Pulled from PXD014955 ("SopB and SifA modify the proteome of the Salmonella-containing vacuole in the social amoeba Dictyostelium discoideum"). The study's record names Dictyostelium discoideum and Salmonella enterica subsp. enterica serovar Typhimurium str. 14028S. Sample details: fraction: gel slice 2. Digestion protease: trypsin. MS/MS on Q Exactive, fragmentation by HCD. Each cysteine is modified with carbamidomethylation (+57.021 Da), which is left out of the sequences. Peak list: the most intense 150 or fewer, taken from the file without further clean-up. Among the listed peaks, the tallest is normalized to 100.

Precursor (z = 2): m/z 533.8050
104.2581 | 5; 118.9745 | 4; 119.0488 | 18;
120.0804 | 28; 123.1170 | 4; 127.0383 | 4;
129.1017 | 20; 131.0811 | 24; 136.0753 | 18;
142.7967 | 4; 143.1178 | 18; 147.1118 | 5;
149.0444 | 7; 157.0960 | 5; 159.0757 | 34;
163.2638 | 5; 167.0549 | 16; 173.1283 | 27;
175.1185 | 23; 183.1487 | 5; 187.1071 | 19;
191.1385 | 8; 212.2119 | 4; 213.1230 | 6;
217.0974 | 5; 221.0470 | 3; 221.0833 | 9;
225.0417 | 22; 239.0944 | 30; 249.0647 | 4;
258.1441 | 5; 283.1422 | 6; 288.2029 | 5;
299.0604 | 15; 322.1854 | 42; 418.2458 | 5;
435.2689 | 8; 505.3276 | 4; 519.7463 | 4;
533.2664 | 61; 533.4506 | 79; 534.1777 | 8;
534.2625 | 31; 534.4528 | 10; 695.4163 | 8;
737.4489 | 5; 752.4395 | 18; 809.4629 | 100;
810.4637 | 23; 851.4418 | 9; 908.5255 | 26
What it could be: {"SAVGGFIFLR": "99%"}
Modifications: none | Mass error: -1.6 ppm | Bonds covered: 7 of 9 | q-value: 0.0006 | Organism: Dictyostelium discoideum | Observed mass: 1065.595 Da | Residues the ladder does not order: S1-A2, F6-I7
Fragment annotation: 120.0804: imm F | 129.1017: int(VG-CO) | 131.0811: a2 | 157.0960: int(VG) | 159.0757: b2 | 175.1185: y1 | 258.1441: b3 | 288.2029: y2 | 418.2458: y3-NH3 | 435.2689: y3 | 695.4163: y5 | 752.4395: y6 | 809.4629: y7 | 810.4637: y7+i | 908.5255: y8